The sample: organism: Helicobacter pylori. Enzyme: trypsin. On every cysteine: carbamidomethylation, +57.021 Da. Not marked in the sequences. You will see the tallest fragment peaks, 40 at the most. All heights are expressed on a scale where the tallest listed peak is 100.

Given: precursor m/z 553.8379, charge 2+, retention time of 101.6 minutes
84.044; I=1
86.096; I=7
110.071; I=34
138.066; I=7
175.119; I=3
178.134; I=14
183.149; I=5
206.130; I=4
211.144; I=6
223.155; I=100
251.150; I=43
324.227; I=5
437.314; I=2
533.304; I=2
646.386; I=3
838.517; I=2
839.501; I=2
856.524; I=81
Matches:
#1 HIPIIISSAR 0.90
Mods: none
Chemical formula: C50H87N15O13
Error: +0.4 ppm
Matched intensity: 92%
Cleavages seen: 4 of 9
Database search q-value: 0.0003
Species: Helicobacter pylori
Neutral mass: 1105.661 Da
Fragment ions: 175.12 y1, 533.30 y5, 646.39 y6, 856.52 y8, 251.15 b2, 838.52 y8-H2O, 839.50 y8-NH3, 223.16 a2, 183.15 int IP-CO, 211.14 int IP, 324.23 int IPI, 437.31 int IPII, 86.10 Imm-L/I, 110.07 Imm-H